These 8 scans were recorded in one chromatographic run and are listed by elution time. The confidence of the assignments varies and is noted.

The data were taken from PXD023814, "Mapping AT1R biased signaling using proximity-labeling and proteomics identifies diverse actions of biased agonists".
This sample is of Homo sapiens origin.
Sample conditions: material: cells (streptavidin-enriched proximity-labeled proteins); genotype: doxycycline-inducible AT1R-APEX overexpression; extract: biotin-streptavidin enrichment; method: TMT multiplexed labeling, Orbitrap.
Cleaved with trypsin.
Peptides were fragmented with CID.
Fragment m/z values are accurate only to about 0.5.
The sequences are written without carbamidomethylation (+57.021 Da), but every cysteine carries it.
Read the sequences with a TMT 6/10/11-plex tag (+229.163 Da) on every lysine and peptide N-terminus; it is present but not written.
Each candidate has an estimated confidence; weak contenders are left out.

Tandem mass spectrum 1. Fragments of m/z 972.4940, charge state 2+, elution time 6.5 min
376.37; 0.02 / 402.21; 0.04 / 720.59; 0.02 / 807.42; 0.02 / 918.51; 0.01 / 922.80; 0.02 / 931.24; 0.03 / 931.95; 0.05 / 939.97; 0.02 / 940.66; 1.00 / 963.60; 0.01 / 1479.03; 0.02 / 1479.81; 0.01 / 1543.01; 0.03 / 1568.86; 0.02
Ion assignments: 376.37 -> y1, 402.21 -> b2, 720.59 -> y5, 807.42 -> y6, 1543.01 -> y13, 1568.86 -> b14
Peptide call: GDGSM[Oxidation]SQTQSGSTVK
How sure: 90%
Precursor mass error: +3.2 ppm; Measured neutral mass: 1942.973 Da

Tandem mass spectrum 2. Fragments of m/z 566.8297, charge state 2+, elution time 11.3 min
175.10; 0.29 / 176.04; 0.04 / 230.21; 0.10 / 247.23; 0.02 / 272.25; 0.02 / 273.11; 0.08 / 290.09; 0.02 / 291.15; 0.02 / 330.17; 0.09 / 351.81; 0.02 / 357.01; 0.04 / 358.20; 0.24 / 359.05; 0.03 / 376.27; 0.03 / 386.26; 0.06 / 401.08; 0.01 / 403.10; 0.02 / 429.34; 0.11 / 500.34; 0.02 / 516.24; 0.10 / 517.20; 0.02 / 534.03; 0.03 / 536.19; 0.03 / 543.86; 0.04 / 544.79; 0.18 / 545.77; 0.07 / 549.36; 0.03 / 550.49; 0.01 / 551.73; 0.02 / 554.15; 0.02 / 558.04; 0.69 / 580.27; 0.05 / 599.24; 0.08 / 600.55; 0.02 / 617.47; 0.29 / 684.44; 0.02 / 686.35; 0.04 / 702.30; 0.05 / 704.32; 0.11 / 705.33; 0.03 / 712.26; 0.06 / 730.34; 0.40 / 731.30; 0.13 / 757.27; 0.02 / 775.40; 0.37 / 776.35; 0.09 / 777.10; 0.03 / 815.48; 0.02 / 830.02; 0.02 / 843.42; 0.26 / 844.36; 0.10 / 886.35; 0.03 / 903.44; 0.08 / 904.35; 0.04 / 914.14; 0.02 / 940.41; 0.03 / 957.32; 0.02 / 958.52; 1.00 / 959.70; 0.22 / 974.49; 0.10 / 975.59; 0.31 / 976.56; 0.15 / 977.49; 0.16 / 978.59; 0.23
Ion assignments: 175.10 -> y1, 273.11 -> y2-NH3, 290.09 -> y2, 330.17 -> a1, 358.20 -> b1, 359.05 -> b1 isotope, 386.26 -> y3-NH3, 403.10 -> y3, 429.34 -> b2, 516.24 -> b3 or y4, 558.04 -> prec-H2O 2+, 599.24 -> b4-H2O or y5-H2O, 617.47 -> y5 or b4, 686.35 -> y6-H2O, 704.32 -> y6, 705.33 -> y6 isotope, 730.34 -> b5, 731.30 -> b5 isotope, 775.40 -> y7, 776.35 -> y7 isotope, 843.42 -> b6, 844.36 -> b6 isotope, 940.41 -> b7-H2O, 958.52 -> b7, 959.70 -> b7 isotope
Peptide call: QASTLIDR
How sure: 99%
Precursor mass error: -0.2 ppm; Measured neutral mass: 1131.645 Da

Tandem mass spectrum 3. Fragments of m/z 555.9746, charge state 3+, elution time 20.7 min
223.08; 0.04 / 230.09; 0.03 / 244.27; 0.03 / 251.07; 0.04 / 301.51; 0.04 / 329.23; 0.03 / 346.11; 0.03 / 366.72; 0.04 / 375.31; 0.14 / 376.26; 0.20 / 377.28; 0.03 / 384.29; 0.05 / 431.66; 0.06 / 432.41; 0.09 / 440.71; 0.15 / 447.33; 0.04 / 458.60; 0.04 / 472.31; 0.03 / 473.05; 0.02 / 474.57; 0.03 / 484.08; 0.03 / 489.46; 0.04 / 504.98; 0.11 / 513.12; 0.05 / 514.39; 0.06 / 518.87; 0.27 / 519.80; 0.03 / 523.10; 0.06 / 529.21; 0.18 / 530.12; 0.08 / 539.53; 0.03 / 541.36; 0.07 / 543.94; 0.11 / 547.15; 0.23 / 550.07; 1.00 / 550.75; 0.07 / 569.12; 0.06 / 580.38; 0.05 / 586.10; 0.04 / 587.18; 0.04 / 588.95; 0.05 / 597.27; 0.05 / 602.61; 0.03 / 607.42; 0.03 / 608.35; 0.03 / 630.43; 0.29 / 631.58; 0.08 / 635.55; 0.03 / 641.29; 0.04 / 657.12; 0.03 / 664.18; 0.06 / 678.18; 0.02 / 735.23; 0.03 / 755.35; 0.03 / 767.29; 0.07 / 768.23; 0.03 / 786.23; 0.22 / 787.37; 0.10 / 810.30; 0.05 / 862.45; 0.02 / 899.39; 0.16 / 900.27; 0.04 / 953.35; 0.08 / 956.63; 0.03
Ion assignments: 329.23 -> b1, 375.31 -> y7-H2O 2+, 384.29 -> y7 2+, 440.71 -> y8 2+, 472.31 -> y4, 504.98 -> y9 2+, 518.87 -> b7 2+, 529.21 -> y5, 530.12 -> y5 isotope, 550.07 -> prec-H2O 3+, 641.29 -> b10 2+, 767.29 -> y7, 786.23 -> b5, 787.37 -> b5 isotope, 899.39 -> b6, 900.27 -> b6 isotope
Peptide call: VQ[Deamidated]QAELHTGSLPR
How sure: 65%
Next best: VQQ[Deamidated]AELHTGSLPR (30%)
Measured neutral mass: 1664.902 Da

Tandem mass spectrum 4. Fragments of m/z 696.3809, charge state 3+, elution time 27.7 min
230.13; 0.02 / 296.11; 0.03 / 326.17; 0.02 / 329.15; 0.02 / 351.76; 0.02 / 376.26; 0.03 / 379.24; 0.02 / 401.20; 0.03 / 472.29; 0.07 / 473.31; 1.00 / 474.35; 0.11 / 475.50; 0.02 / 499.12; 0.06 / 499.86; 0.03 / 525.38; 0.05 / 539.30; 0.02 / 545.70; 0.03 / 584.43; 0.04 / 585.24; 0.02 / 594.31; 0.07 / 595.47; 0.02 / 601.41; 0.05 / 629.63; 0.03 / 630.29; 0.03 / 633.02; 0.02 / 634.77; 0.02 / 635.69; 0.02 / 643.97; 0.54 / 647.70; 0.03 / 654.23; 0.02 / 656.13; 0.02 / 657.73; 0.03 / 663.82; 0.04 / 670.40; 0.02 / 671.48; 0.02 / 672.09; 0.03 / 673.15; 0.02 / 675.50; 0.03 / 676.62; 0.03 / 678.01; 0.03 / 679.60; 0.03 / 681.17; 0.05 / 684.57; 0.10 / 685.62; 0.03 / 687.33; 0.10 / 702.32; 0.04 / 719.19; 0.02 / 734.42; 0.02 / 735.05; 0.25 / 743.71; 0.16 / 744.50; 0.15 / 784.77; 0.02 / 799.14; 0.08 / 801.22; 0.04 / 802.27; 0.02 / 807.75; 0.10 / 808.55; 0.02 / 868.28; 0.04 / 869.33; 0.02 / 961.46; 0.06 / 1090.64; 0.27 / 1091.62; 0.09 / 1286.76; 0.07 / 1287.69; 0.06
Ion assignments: 376.26 -> y1, 472.29 -> b2, 473.31 -> y2, 474.35 -> y2 isotope, 584.43 -> y3-NH3, 585.24 -> y3-NH3 isotope, 594.31 -> b8 2+, 601.41 -> y3, 643.97 -> y9 2+ or b9 2+, 684.57 -> b10-H2O 2+ or y4-H2O, 702.32 -> y4, 735.05 -> b11-H2O 2+, 743.71 -> b11 2+, 807.75 -> b12 2+, 961.46 -> b6, 1090.64 -> b7, 1091.62 -> b7 isotope
Peptide call: ELNNTCEPVVTQPK
How sure: 99%
Precursor mass error: +3.6 ppm; Measured neutral mass: 2086.121 Da

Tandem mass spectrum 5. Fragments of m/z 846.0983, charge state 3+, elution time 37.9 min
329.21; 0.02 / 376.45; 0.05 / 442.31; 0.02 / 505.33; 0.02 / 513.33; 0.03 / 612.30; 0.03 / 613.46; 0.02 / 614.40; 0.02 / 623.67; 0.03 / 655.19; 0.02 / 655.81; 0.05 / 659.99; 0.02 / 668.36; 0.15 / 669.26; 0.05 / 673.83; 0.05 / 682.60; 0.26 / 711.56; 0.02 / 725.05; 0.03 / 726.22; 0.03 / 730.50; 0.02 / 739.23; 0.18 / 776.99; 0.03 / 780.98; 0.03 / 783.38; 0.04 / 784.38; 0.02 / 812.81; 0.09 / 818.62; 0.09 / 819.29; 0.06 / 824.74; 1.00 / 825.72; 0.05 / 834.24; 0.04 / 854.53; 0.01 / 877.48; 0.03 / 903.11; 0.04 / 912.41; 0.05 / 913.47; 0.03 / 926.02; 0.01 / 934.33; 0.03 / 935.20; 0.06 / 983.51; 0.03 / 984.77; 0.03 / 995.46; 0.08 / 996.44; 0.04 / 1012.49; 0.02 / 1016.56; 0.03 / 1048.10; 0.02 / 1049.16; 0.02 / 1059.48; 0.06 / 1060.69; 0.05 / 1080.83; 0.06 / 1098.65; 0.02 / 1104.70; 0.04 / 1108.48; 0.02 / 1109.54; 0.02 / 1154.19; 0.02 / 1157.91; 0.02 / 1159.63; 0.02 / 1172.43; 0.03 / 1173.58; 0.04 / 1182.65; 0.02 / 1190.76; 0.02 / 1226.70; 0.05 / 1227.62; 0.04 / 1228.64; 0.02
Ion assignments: 329.21 -> b1, 442.31 -> b2, 505.33 -> y2, 513.33 -> b3, 614.40 -> b9 2+, 668.36 -> y3, 669.26 -> y3 isotope, 682.60 -> b10 2+, 739.23 -> b11 2+, 783.38 -> y4, 784.38 -> y4 isotope, 812.81 -> b12 2+, 854.53 -> b6, 877.48 -> b13 2+, 912.41 -> y5, 913.47 -> y5 isotope, 983.51 -> b7, 1012.49 -> y14 2+, 1016.56 -> b15 2+, 1059.48 -> y6, 1098.65 -> b8, 1104.70 -> y16 2+
Peptide call: VLAVNQEN[Deamidated]EHLM[Oxidation]EDYEK
How sure: 85%
Precursor mass error: +6.4 ppm; Measured neutral mass: 2535.273 Da

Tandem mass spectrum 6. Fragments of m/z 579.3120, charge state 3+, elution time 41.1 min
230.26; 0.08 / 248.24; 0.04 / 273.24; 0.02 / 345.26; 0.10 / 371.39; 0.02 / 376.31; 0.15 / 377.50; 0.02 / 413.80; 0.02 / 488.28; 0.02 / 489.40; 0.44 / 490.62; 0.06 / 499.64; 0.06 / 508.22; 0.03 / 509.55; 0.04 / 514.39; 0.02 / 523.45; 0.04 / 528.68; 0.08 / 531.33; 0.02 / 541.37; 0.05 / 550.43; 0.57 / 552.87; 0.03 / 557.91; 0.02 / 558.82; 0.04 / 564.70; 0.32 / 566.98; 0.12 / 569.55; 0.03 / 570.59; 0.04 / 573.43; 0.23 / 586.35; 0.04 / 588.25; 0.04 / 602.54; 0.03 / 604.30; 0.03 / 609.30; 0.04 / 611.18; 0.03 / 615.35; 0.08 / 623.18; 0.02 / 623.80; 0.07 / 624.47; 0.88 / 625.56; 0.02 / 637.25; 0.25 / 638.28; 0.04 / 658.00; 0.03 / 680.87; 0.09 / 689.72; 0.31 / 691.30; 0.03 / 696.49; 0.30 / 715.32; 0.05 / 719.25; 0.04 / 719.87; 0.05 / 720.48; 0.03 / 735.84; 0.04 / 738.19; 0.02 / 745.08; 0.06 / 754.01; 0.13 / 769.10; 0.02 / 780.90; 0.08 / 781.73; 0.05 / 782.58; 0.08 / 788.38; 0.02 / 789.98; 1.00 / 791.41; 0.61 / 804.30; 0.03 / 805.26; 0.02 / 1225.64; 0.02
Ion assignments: none
Peptide call: not identified
Measured neutral mass: 1734.914 Da

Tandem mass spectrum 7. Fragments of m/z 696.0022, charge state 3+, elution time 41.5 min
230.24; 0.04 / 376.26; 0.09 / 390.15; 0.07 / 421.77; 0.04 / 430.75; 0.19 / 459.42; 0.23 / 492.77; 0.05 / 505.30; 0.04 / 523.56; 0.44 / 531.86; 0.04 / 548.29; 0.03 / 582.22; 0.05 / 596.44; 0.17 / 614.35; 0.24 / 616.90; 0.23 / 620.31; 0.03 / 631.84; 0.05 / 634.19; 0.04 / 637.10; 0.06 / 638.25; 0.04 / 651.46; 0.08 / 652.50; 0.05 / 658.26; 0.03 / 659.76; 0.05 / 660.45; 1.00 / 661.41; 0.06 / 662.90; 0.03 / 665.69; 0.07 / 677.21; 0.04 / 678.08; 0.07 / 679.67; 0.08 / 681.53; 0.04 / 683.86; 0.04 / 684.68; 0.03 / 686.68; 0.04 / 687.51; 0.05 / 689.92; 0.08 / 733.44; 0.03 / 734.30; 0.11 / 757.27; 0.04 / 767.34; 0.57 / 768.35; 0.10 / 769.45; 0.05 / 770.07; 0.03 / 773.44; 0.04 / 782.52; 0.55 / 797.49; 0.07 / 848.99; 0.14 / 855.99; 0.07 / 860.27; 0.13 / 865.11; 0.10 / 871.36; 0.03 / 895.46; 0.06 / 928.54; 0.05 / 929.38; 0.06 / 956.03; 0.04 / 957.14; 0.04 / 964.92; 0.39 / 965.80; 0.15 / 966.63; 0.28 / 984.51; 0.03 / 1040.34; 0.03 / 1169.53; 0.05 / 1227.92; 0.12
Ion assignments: 376.26 -> y1, 390.15 -> b1, 523.56 -> y2, 596.44 -> b8 2+, 620.31 -> y3-H2O, 631.84 -> y9 2+, 660.45 -> y10 2+, 681.53 -> b10 2+, 767.34 -> b4 or y12 2+, 782.52 -> y5 or b12 2+, 848.99 -> y13 2+, 855.99 -> b13 2+, 895.46 -> y6
Peptide call: CYVDGSEEIGSDFK, carrying a sodium ion in place of a proton (+21.982 Da) at an undetermined site
How sure: 90%
Measured neutral mass: 2084.985 Da

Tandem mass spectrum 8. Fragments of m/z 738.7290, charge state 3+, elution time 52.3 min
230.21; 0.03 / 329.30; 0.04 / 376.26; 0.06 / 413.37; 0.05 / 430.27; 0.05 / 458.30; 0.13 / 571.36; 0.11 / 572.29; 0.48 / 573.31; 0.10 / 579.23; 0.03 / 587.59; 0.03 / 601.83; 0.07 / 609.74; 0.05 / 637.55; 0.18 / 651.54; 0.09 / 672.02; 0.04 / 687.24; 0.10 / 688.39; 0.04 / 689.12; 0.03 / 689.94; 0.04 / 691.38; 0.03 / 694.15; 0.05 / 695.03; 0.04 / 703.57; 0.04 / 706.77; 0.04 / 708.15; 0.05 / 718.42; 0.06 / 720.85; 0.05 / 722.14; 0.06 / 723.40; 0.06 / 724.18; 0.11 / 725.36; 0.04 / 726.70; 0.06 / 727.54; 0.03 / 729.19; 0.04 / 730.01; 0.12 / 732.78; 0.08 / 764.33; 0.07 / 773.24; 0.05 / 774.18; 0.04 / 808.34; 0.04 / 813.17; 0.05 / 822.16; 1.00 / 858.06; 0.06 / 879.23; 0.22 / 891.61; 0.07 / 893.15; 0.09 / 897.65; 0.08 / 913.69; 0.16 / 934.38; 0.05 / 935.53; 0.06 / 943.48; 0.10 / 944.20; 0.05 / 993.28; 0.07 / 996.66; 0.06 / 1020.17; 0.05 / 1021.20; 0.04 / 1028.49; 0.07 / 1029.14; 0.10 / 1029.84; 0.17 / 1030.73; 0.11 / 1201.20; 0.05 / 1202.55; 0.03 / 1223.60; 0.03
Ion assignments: 329.30 -> b1, 458.30 -> b2, 571.36 -> b3, 572.29 -> y6, 573.31 -> y6 isotope, 609.74 -> y12 2+, 687.24 -> y7, 688.39 -> y7 isotope, 732.78 -> prec-H2O 3+, 822.16 -> b14 2+, 879.23 -> y18 2+, 893.15 -> b16 2+, 897.65 -> b7, 943.48 -> y19 2+, 996.66 -> b8
Peptide call: VELPGTAVPSVPEDAAPASR plus a sodium ion in place of a proton (+21.982 Da), site not determined
How sure: 90%
Measured neutral mass: 2213.165 Da